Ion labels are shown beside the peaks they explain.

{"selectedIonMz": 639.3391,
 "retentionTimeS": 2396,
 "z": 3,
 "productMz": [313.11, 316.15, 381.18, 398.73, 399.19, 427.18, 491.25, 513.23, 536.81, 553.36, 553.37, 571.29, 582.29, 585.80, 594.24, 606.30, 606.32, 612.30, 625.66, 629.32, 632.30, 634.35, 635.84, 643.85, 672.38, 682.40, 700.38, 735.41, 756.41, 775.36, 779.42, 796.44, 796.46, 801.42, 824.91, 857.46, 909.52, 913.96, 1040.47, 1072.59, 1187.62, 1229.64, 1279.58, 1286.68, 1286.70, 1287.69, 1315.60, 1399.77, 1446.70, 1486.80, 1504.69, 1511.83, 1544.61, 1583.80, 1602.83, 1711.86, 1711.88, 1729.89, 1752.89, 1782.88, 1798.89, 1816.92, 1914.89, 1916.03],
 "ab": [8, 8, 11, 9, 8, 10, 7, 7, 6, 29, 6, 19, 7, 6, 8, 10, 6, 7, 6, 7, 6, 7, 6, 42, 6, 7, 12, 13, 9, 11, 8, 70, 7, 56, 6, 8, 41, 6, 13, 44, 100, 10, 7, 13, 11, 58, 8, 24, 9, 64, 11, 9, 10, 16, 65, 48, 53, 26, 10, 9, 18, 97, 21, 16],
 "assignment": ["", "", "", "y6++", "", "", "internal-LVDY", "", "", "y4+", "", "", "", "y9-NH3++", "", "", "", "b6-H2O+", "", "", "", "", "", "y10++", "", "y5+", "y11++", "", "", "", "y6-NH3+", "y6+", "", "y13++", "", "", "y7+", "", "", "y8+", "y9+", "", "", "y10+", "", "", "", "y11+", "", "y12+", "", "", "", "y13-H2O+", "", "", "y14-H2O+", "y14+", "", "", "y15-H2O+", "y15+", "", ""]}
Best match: VSQDSLVDYINEHKIR
Assignment confidence: almost certain, 99%
Mods: none
Elemental formula: C83H134N24O28
Monoisotopic mass: 1914.9799 Da
Precursor mass error: +8.1 ppm
Matched intensity: 59%
Bonds covered: 12 of 15
Protein: 3-phosphoglycerate dehydrogenase (D1632_09050, A0A3M7LE32)
Residues: 29-44
Organism: Chryseobacterium nematophagum
Observed mass: 1914.995 Da
Order not shown by the fragments: H13-R16

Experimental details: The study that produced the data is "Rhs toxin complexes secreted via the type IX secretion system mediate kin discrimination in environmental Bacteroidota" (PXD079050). The sample was sourced from Chryseobacterium nematophagum. Conditions of this sample: material: culture supernatant (secreted proteins); time: overnight culture; extract: TCA precipitation. Proteins were digested with trypsin. Instrument: timsTOF HT.